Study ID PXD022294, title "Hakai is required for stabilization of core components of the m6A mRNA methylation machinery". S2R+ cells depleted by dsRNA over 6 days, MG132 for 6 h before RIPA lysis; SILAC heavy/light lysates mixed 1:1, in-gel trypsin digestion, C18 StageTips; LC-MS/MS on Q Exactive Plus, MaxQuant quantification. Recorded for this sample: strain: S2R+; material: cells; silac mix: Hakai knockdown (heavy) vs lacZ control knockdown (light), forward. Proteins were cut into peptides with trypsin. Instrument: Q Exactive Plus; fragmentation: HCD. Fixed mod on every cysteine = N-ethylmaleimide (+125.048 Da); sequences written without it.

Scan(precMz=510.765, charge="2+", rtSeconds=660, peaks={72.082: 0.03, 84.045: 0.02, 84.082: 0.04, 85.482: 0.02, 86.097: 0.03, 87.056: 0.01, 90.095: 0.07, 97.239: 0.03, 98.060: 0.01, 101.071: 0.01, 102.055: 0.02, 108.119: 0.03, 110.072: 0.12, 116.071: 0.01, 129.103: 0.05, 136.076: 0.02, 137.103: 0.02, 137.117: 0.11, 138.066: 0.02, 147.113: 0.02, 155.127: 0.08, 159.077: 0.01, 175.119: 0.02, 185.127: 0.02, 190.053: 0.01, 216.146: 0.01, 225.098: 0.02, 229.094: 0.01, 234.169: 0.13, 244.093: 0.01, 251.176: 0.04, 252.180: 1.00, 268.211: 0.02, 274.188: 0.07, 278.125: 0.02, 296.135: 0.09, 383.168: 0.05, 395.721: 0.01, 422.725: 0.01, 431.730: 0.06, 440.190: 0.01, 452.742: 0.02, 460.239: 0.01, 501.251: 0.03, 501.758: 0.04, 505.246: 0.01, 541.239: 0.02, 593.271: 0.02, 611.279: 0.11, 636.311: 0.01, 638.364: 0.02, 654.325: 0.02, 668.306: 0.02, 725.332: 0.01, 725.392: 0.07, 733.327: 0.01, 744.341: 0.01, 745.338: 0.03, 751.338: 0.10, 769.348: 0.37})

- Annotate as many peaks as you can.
  86.097 [imm(L/I)]; 110.072 [imm(H)]; 137.117 [y1-H2O]; 155.127 [y1]; 159.077 [b2]; 225.098 [internal-HS]; 234.169 [y2-H2O]; 252.180 [y2]; 278.125 [b3-H2O]; 296.135 [b3]; 383.168 [b4]; 422.725 [y8-H2O++]; 431.730 [y8++]; 440.190 [b5]; 460.239 [y9++]; 501.758 [precursor-H2O++]; 541.239 [b6]; 636.311 [b7-H2O]; 638.364 [y6]; 654.325 [b7]; 725.392 [y7]; 751.338 [b8-H2O]; 769.348 [b8]

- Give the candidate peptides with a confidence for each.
  1. TGHSGTLDPK[Label:13C(6)15N(2)] (99%)

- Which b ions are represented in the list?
  b2, b3, b4, b5, b6, b7 and b8.

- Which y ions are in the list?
  y1, y2, y6, y7, y8 and y9.

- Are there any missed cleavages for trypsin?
  Count: 0.